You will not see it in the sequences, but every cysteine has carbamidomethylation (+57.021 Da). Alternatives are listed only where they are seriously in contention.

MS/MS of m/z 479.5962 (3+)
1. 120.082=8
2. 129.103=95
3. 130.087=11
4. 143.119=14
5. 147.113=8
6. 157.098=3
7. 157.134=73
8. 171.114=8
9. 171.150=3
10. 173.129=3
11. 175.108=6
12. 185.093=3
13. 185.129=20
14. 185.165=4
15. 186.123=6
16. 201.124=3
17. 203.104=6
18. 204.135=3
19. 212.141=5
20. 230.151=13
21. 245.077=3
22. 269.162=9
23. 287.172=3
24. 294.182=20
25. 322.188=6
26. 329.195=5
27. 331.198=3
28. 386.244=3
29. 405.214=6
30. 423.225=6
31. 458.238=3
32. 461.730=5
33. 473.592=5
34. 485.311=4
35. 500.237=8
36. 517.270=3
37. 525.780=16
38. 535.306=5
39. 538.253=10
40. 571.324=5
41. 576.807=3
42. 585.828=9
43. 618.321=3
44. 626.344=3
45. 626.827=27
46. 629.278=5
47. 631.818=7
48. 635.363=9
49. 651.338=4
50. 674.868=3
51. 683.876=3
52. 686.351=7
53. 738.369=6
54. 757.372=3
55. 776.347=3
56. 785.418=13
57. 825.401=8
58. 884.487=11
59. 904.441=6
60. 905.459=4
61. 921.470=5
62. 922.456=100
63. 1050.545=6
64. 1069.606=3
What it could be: {"ALTTKPSSLDQ(+0.98)FK": 0.99}
Elemental formula: C64H105N15O22 | Theoretical neutral mass: 1435.7559 Da | Mass error: +7.6 ppm | Intensity explained: 75% | Cleavages seen: 10 of 12 | Protein: Engulfment and cell motility protein 1 (ELMO1, Q92556) | Precursor neutral mass: 1435.767 Da
Peak labels: 147.113 -> y1; 294.182 -> y2; 423.225 -> y3; 538.253 -> y4; 651.338 -> y5; 738.369 -> y6; 825.401 -> y7; 922.456 -> y8; 461.730 -> y8^2+; 1050.545 -> y9; 525.780 -> y9^2+; 626.827 -> y11^2+; 185.129 -> b2; 129.103 -> y1-H2O; 130.087 -> y1-NH3; 405.214 -> y3-H2O; 904.441 -> y8-H2O; 517.270 -> y9-NH3^2+; 157.134 -> a2; 473.592 -> parent-H2O^3+; 157.098 -> int PS-CO; 173.129 -> int SL-CO; 175.108 -> int TT-CO; 185.093 -> int PS; 201.124 -> int SL; 203.104 -> int TT; 212.141 -> int TK-H2O; 230.151 -> int TK; 245.077 -> int DQ(+0.98); 331.198 -> int TTK; 500.237 -> int PSSLD; 629.278 -> int PSSLDQ(+0.98); 120.082 -> F immonium

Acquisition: The analysed material came from Homo sapiens. The digestion used trypsin. MS2 fragmentation method: HCD.